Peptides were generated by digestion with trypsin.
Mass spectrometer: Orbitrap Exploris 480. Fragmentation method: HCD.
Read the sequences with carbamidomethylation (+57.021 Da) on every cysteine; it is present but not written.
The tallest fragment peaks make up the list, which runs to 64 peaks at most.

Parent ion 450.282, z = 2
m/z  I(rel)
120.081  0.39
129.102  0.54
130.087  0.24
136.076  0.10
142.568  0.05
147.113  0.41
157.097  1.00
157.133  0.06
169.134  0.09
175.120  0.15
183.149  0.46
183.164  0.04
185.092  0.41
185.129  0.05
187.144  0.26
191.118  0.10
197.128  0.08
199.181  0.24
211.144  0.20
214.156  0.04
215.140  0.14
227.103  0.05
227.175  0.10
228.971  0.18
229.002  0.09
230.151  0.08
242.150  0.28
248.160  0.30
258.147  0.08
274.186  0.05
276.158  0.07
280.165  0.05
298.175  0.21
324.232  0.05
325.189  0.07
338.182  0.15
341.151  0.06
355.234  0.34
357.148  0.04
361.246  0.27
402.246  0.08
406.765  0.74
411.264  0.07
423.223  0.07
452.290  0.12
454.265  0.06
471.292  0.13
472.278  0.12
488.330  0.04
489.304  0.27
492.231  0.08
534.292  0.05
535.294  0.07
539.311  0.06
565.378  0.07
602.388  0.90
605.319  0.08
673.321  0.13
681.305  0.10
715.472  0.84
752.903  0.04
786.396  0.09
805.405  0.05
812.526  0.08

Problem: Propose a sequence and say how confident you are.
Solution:
1. SPLLQLTK [high, 99%]

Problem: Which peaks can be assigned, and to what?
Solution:
ion	m/z
y1-H2O	129.102
y1-NH3	130.087
y1	147.113
a2	157.097
internal PL-CO	183.149
b2	185.092
internal LT-CO	187.144
internal LT-H2O	197.128
internal LL-CO	199.181
internal PL	211.144
internal LQ-CO	214.156
internal LT	215.140
internal LL	227.175
y2-H2O	230.151
internal LQ	242.150
y2	248.160
b3-H2O	280.165
b3	298.175
internal LLQ	355.234
y3	361.246
y7^2+	406.765
b4	411.264
internal PLLQ	452.290
y4-H2O	471.292
y4-NH3	472.278
y4	489.304
y5	602.388
y6	715.472
y7	812.526

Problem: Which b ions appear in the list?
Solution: b2, b3 and b4.

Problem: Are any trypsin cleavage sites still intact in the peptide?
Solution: No missed cleavages.